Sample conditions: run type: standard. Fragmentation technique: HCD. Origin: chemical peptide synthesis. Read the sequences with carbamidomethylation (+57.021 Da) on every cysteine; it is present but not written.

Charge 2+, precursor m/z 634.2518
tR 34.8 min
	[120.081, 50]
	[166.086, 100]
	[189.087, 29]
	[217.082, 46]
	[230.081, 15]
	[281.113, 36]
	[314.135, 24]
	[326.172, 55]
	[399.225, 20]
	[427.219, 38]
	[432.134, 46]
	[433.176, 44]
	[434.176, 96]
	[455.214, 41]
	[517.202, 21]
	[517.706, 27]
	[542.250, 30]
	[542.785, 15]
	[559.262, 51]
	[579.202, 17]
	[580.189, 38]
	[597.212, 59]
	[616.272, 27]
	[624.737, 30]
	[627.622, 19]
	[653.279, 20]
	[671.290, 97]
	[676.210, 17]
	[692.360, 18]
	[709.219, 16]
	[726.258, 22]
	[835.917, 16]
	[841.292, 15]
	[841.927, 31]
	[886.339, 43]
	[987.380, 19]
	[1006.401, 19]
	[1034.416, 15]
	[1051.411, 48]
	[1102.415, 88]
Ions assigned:
y1	166.086
y2	281.113
y5	597.212
y6	726.258
y7	841.292
y9	1051.411
b2	217.082
b3	314.135
b4	427.219
b5	542.250
b6	671.290
b9	987.380
b10	1102.415
y5-18	579.202
y5-17	580.189
b6-18	653.279
a2	189.087
a4	399.225
internal-PLD	326.172
internal-SDND	432.134
internal-EPLD	455.214
immonium F	120.081
Call: SEPLDESDNDF [99%]
Modified residues: none; Precursor mass error: +0.2 ppm; Intensity explained: 64%; Precursor neutral mass: 1266.489 Da